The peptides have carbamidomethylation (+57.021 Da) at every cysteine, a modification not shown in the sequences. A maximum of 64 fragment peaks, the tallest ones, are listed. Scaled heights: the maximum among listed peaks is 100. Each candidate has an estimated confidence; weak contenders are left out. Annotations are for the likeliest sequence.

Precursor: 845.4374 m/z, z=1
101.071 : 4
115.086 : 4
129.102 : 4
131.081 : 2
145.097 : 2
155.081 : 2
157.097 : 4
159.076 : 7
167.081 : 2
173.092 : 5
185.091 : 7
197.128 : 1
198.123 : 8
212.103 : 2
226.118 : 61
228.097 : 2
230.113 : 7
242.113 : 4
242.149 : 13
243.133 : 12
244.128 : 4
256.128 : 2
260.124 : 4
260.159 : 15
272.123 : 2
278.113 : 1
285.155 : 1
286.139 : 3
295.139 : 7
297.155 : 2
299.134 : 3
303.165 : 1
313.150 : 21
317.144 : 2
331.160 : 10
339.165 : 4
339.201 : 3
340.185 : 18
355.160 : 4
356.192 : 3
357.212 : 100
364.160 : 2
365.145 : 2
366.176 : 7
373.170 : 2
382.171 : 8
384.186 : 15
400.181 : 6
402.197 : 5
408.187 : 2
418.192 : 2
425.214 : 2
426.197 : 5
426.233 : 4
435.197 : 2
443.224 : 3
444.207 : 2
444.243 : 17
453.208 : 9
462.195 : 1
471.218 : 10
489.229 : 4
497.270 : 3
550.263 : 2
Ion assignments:
ion	m/z
y2 +QL	260.159
y3 +P	357.212
y4 +S	444.243
b2 +SA	159.076
b3 +A	230.113
b4 +T	331.160
b5 +A	402.197
b6 +S	489.229
y2-H2O	242.149
y3-H2O	339.201
y4-H2O	426.233
y5-H2O	497.270
b4-H2O	313.150
b5-H2O	384.186
b6-H2O	471.218
a2	131.081
a4	303.165
internal-AT-CO	145.097
internal-AT-H2O	155.081
internal-SP-CO	157.097
internal-SP-H2O	167.081
internal-AT	173.092
internal-SP	185.091
internal-PQ-CO	198.123
internal-PQ	226.118
internal-TAS-H2O	242.113
internal-AAT	244.128
internal-ASP	256.128
internal-TAS	260.124
Q immonium	101.071
Rank 1: SAATASPQL
Estimated confidence: 0.99
Molecular formula: C35H60N10O14; Mass error: +1.3 ppm; Backbone bonds with an ion: 6 of 8; Protein match: E3 ubiquitin-protein ligase CBL (CBL, P22681); Protein positions: 849-857; Order taken from the database: S1-A2, Q8-L9

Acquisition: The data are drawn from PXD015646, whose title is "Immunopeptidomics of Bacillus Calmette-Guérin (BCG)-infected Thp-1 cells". Experimental condition: organism: Homo sapiens infected with Mycobacterium bovis BCG; strain: THP-1; material: macrophage-like cells (PMA-differentiated); treatment: infection with BCG-GFP; extract: HLA class I-bound peptides (W6/32 immunoprecipitation); fraction: pooled odd HPLC fractions. No protease digestion was performed before the peptides were measured. Instrument for these spectra: Orbitrap Fusion Lumos.